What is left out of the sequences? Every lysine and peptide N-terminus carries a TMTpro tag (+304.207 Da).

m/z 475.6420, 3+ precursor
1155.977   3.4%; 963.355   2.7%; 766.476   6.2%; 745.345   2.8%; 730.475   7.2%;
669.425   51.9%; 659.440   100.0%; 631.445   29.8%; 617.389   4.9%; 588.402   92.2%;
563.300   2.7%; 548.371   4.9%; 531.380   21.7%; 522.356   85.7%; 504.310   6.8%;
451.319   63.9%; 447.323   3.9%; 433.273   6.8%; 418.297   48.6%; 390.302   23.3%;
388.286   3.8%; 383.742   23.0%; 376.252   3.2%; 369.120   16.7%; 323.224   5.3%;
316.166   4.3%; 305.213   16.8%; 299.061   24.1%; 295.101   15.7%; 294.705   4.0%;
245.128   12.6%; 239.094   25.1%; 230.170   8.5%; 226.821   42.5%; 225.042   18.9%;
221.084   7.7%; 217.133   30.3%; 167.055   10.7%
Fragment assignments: 451.319 [y1], 522.356 [y2], 669.425 [y3], 766.476 [y4], 383.742 [y4(2+)], 504.310 [y7(2+)], 418.297 [b1], 531.380 [b2], 588.402 [b3], 659.440 [b4], 390.302 [a1], 631.445 [a4], 217.133 [int. PF-28], 245.128 [int. PF], 316.166 [int. APF], 305.213 [whole tag]
Candidate peptides:
* ILGAPFAK (99%)
Molecular formula: C56[13C]14H115N11[15N]4O15 | Precursor error: -0.5 ppm | Protein match: Haem-binding uptake Tiki superfamily ChaN domain-containing protein (Bd2106, Q6MLA7) | Species: Bdellovibrio bacteriovorus | Neutral mass: 1423.904 Da

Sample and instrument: Species sampled: Bdellovibrio bacteriovorus HD100. Conditions of this sample: strain: HD100 and K-12 MG1655; material: cell pellet; genotype: wild type; medium: Ca/HEPES buffer. Protease for the digest: trypsin. Run on Orbitrap Fusion Lumos.